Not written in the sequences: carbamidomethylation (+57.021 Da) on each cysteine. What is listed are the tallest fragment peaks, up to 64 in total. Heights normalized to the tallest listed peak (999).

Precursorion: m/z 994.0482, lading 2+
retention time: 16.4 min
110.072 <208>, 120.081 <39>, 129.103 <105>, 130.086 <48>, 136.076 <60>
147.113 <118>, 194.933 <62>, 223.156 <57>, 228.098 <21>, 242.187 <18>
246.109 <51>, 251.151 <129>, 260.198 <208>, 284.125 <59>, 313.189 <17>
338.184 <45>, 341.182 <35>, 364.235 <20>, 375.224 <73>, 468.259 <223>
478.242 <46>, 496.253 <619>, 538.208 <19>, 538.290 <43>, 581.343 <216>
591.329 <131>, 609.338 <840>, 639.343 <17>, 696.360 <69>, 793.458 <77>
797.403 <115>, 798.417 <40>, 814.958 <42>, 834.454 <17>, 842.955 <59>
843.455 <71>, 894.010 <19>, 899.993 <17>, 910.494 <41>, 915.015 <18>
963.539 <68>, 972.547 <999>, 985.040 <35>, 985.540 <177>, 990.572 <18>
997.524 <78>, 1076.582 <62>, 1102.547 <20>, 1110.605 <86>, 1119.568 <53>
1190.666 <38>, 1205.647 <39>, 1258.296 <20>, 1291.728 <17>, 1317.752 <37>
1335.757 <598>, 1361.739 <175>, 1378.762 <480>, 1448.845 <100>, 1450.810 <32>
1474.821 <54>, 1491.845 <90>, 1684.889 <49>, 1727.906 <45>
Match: SASLHLPK[+43.0058]LSITGTYDLK 99%
Elemental formula: C89H147N23O28 | Monoisotopic mass: 1986.0786 Da | Explained intensity: 66% | Bond coverage: 15 of 17 | Protein match: Alpha-1-antitrypsin (SERPINA1, P01009) | Position in protein: 307-324 | Taxon: Homo sapiens | Observed mass: 1986.082 Da | Order not fixed by the main ion series: S1-A2, P7-K8
Peak identities:
110.072 → immonium H
129.103 → y1-H2O
130.086 → y1-NH3
136.076 → immonium Y
147.113 → y1
223.156 → internal LH-CO
228.098 → b3-H2O
242.187 → y2-H2O
246.109 → b3
251.151 → internal LH
260.198 → y2
338.184 → internal SLH
341.182 → b4-H2O
364.235 → internal LHL
375.224 → y3
468.259 → a5
478.242 → b5-H2O
496.253 → b5
538.290 → y4
581.343 → a6
591.329 → b6-H2O
609.338 → b6
639.343 → y5
696.360 → y6
797.403 → y7
798.417 → b15-NH3++
814.958 → y14++
910.494 → y8
915.015 → y16++
985.040 → prec-H2O++
985.540 → prec-NH3++
990.572 → b9
997.524 → y9
1110.605 → y10
1291.728 → b12
1361.739 → y12-NH3
1378.762 → y12
1474.821 → y13-NH3
1491.845 → y13
1727.906 → b16

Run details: Sample species: Homo sapiens. The proteins underwent trypsin digestion. These are HCD spectra.